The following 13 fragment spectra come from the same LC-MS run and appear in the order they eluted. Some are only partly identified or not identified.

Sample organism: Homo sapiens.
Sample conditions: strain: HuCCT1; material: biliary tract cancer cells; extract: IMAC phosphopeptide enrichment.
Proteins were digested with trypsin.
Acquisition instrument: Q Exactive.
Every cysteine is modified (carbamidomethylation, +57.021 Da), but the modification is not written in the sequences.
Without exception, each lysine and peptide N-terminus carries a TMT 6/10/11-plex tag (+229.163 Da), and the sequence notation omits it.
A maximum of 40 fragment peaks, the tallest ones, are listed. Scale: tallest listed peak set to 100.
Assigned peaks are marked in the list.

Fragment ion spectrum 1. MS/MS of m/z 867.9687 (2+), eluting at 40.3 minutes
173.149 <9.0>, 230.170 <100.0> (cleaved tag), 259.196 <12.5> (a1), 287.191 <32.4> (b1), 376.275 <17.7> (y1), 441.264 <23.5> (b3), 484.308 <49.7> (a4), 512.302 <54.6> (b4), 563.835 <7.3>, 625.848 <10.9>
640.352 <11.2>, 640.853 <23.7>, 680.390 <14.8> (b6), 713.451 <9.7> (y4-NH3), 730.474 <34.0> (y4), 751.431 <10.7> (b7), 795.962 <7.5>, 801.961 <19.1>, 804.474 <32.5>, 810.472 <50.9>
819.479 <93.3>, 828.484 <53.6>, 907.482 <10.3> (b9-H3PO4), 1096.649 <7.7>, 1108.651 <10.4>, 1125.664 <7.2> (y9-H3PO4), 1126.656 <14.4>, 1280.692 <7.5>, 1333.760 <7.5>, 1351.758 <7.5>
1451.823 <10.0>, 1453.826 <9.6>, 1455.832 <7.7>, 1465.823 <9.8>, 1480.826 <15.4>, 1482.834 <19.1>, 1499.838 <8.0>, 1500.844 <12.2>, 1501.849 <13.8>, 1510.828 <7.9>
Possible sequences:
  GPGAPAASS(ph)PTRK (leaning)
  GPGAPAAS(ph)SPTRK (doubtful)
The fragments leave the site open.
Protein's organism: Homo sapiens | Neutral mass: 1733.923 Da

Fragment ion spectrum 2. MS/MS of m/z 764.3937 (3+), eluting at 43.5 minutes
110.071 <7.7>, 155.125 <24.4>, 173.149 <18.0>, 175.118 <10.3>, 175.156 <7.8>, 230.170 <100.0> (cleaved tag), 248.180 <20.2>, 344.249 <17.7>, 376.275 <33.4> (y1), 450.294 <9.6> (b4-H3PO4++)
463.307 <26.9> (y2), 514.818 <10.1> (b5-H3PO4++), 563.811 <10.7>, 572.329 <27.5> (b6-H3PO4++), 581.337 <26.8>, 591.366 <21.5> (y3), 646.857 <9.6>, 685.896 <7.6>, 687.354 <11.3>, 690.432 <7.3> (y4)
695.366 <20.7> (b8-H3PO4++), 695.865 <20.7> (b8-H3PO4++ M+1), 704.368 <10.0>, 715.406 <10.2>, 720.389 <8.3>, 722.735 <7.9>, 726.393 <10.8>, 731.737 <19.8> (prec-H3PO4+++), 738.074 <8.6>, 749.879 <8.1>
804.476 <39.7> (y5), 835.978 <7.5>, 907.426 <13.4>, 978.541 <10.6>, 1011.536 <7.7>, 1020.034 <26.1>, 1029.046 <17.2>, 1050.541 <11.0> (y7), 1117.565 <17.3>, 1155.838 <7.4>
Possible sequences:
  RSKS(ph)EDMDNVQSK (tentative)
  RS(ph)KSEDMDNVQSK (tentative)
The fragments leave the site open.
Protein's organism: Homo sapiens | Neutral mass: 2290.159 Da

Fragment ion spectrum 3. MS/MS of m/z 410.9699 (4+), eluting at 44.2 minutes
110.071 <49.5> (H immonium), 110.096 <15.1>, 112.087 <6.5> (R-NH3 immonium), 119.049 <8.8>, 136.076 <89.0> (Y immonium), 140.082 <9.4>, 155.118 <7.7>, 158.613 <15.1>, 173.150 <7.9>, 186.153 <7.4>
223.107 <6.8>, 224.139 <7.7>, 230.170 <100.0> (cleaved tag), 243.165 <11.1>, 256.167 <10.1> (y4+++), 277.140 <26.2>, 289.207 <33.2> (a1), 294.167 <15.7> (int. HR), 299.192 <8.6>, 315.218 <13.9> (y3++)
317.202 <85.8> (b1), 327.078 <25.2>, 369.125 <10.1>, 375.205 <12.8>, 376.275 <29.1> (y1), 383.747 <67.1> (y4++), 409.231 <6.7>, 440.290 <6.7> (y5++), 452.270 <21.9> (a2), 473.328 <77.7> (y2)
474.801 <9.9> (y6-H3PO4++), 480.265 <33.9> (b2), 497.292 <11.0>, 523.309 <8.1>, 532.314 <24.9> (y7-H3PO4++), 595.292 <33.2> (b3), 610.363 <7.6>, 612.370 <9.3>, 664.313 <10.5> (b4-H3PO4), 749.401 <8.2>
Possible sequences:
  SYDS(ph)LHRPK (confident)
Calculated mass: 1639.8489 Da | Intensity explained: 76% | Protein's organism: Homo sapiens | Neutral mass: 1639.850 Da | Order not shown by the fragments: none

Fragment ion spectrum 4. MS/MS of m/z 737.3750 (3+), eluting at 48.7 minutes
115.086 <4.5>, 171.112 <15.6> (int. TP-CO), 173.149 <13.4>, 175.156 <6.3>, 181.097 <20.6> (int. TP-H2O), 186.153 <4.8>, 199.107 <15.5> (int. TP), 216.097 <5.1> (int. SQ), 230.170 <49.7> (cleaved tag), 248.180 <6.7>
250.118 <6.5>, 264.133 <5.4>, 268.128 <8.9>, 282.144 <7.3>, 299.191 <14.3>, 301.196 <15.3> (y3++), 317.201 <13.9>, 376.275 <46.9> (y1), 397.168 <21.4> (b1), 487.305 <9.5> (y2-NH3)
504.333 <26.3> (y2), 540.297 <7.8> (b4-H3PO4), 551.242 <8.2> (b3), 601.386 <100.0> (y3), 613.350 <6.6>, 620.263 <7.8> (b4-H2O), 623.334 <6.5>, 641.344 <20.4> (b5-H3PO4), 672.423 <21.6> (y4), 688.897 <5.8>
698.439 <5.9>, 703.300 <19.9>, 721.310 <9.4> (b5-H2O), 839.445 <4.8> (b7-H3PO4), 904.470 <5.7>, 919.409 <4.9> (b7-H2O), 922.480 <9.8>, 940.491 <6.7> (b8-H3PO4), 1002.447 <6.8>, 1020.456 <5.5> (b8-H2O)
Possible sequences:
  S(ph)PGSTPTTPTSSQAPQK (confident)
Calculated mass: 2209.1033 Da | Intensity explained: 73% | Protein's organism: Homo sapiens | Neutral mass: 2209.103 Da | Order not shown by the fragments: P2-G3, S4-Q13

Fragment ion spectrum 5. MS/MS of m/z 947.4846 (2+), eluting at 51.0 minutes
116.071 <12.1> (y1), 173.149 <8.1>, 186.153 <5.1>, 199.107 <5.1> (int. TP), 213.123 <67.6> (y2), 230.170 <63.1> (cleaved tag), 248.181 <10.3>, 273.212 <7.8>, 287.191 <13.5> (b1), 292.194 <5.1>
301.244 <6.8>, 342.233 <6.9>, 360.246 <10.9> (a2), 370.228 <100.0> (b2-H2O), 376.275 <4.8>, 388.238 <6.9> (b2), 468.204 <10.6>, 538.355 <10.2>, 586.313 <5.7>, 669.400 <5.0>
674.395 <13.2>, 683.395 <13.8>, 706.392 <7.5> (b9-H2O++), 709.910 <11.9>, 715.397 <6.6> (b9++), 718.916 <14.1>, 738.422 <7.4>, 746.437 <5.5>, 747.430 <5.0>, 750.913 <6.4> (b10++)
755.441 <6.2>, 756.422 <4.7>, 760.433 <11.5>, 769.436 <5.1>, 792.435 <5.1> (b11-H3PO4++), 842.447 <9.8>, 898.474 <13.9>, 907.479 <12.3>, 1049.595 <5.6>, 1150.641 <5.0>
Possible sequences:
  GTPM(ox)KPNTQAT(ph)PP (leaning)
  GT(ph)PM(ox)KPNTQATPP (doubtful)
The fragments leave the site open.
Protein's organism: Homo sapiens | Neutral mass: 1892.955 Da

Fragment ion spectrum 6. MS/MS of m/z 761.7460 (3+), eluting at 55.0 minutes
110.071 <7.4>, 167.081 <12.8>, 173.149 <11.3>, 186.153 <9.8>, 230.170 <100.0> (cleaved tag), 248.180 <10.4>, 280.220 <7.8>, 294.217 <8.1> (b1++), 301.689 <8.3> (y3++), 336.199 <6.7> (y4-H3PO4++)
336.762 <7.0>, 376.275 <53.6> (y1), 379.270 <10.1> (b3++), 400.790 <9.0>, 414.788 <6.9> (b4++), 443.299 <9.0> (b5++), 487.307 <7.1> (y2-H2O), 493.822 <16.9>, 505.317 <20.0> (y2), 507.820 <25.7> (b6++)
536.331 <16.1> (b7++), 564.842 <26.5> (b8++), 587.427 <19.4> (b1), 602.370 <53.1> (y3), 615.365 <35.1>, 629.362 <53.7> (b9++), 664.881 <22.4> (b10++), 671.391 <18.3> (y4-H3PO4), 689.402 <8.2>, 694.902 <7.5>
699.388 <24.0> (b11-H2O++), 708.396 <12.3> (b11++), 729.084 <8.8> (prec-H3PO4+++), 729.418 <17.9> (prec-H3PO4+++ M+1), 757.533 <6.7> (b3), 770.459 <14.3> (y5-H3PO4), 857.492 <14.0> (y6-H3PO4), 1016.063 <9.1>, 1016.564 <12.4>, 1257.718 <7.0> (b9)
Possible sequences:
  KLGAGEGGEASVS(ph)PEK (confident)
Calculated mass: 2282.2128 Da | Intensity explained: 78% | Protein's organism: Homo sapiens | Neutral mass: 2282.216 Da | Order not shown by the fragments: L2-G3, V12-S13

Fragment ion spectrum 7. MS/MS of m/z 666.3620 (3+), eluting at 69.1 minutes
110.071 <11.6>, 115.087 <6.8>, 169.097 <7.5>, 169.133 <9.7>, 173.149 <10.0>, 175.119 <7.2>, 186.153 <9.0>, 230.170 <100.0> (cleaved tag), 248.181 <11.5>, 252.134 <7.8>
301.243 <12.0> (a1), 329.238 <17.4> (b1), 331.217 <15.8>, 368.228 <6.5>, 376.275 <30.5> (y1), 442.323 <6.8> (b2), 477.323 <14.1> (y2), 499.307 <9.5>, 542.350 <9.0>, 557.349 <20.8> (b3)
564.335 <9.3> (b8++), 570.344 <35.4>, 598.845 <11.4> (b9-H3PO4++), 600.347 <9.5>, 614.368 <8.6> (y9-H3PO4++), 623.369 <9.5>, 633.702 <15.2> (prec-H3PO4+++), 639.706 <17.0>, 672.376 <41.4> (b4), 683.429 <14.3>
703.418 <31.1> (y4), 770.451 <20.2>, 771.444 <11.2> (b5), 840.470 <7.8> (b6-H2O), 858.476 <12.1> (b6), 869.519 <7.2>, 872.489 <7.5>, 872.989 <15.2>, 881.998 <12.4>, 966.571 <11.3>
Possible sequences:
  VLDDVSIRS(ph)PETK (confident)
Calculated mass: 1996.0648 Da | Intensity explained: 55% | Protein's organism: Homo sapiens | Neutral mass: 1996.064 Da | Order not shown by the fragments: I7-R8, P10-E11

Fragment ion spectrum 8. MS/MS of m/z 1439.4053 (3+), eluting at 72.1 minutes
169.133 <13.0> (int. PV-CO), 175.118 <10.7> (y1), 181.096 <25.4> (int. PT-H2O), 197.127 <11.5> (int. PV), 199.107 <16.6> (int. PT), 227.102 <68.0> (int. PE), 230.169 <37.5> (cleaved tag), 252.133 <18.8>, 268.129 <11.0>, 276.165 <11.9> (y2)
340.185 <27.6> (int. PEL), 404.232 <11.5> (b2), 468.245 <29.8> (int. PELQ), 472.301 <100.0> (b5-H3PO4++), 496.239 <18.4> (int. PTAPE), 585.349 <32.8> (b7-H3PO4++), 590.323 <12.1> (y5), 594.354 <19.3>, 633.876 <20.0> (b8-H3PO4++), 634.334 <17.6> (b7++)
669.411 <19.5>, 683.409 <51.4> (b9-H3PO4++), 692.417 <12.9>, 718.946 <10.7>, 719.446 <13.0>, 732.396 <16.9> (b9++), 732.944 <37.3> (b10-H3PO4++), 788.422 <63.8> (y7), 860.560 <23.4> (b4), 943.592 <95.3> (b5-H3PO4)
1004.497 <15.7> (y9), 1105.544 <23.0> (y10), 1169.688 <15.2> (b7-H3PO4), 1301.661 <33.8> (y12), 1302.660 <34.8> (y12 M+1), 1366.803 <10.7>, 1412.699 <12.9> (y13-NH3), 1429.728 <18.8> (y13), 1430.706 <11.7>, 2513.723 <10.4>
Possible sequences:
  SSVKT(ph)PEPVVPTAPELQPSTSTDQPVTSEPTSQVTR (fairly confident)
Calculated mass: 4315.1878 Da | Intensity explained: 87% | Protein's organism: Homo sapiens | Neutral mass: 4315.194 Da | Order not shown by the fragments: S1-S2, V3-K4, T5-E7, P8-V9, V10-D23, P25-V26, S28-E29, P30-T31, S32-V34

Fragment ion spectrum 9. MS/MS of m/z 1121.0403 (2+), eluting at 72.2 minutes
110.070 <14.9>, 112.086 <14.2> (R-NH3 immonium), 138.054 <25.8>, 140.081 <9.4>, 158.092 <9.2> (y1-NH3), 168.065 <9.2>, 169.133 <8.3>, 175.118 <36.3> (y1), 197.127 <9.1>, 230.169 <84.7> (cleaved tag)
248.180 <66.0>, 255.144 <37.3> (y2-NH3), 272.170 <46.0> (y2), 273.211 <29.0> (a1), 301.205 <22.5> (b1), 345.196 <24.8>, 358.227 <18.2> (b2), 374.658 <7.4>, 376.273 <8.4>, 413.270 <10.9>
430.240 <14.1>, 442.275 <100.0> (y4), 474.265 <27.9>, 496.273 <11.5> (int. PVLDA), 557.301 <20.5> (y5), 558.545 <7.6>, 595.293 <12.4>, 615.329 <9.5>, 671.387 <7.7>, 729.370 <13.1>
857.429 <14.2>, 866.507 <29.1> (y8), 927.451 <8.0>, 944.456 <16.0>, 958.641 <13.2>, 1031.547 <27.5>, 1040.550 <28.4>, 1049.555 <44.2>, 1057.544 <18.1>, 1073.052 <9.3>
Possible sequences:
  AGM(ox)S(ph)SNQSISSPVLDAVPR (tentative)
  AGM(ox)SS(ph)NQSISSPVLDAVPR (doubtful)
  AGM(ox)SSNQS(ph)ISSPVLDAVPR (doubtful)
The fragments leave the site open.
Protein's organism: Homo sapiens | Neutral mass: 2240.066 Da

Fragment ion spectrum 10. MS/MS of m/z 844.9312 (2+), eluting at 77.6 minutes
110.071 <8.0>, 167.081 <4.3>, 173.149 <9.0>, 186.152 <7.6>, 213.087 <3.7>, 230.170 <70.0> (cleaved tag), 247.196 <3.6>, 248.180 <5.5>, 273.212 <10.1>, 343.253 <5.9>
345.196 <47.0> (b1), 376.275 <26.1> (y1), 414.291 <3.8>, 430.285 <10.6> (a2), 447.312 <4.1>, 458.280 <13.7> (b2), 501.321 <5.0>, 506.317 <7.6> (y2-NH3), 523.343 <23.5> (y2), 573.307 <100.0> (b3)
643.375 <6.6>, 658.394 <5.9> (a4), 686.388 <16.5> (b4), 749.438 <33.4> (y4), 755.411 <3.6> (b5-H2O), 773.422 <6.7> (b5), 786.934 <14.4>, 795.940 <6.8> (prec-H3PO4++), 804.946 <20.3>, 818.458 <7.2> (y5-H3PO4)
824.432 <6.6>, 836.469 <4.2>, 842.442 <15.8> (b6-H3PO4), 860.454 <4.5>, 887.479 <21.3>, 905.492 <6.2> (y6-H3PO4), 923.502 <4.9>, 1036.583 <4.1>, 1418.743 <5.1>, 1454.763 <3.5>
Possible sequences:
  DIDISS(ph)PEFK (fairly confident)
  DIDIS(ph)SPEFK (doubtful)
The fragments leave the site open.
Calculated mass: 1687.8476 Da | Intensity explained: 71% | Protein's organism: Homo sapiens | Neutral mass: 1687.848 Da | Order not shown by the fragments: P7-E8

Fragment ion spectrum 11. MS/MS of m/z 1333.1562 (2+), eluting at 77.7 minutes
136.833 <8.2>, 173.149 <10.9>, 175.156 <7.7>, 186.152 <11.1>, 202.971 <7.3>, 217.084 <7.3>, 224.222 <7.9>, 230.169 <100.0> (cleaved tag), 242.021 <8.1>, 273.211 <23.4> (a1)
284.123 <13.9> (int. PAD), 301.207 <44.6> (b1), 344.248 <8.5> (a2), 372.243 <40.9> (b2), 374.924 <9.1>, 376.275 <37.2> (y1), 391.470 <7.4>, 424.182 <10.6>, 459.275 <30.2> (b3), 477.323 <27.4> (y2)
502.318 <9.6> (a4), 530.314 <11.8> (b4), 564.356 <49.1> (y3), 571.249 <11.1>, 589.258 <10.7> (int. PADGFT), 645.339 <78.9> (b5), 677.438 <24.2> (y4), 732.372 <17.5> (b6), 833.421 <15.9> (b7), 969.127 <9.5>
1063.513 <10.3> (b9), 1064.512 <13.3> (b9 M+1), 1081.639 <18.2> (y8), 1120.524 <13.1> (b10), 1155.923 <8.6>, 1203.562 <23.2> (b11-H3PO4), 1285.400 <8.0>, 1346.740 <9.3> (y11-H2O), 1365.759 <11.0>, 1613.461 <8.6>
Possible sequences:
  AASADSTTEGT(ph)PADGFTVLSTK (confident)
Calculated mass: 2664.2937 Da | Intensity explained: 81% | Protein's organism: Homo sapiens | Neutral mass: 2664.298 Da | Order not shown by the fragments: T8-E9, T11-D14, G15-V18

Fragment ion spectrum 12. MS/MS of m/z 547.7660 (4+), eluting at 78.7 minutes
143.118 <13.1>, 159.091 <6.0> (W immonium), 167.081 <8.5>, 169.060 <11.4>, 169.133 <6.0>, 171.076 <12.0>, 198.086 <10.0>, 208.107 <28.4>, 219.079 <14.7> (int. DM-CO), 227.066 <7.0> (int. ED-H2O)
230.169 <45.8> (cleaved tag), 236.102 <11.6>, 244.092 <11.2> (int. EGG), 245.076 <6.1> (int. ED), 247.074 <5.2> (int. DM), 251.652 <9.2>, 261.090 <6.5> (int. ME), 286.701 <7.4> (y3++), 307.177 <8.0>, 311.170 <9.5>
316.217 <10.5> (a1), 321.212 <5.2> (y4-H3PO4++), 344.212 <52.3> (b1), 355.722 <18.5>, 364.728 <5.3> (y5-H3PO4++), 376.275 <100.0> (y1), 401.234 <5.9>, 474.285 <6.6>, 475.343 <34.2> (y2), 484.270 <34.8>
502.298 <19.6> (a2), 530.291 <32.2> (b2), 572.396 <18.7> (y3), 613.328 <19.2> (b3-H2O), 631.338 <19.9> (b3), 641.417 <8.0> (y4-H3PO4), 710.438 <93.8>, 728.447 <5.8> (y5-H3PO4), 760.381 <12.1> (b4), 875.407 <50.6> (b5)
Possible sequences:
  NWTEDMEGGISS(ph)PVK (confident)
Calculated mass: 2187.0325 Da | Intensity explained: 64% | Protein's organism: Homo sapiens | Neutral mass: 2187.035 Da | Order not shown by the fragments: M6-S12

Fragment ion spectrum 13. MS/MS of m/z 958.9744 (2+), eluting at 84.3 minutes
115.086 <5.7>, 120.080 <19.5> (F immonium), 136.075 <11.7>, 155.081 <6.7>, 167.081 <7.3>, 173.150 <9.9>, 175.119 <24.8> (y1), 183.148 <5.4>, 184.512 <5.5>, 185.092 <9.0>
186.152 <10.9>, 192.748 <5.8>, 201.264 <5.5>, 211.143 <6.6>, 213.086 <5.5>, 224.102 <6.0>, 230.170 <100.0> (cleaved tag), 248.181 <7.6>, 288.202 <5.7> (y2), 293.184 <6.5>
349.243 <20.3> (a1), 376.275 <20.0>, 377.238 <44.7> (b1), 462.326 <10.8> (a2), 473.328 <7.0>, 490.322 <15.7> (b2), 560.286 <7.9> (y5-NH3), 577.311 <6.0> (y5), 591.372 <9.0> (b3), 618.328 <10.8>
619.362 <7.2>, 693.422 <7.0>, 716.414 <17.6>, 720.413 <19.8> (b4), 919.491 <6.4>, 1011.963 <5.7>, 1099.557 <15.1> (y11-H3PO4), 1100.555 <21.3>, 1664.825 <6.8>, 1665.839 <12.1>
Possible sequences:
  FITEPVS(ph)GAEMGTLR (confident)
Calculated mass: 1915.9318 Da | Intensity explained: 56% | Protein's organism: Homo sapiens | Neutral mass: 1915.934 Da | Order not shown by the fragments: P5-E10, M11-T13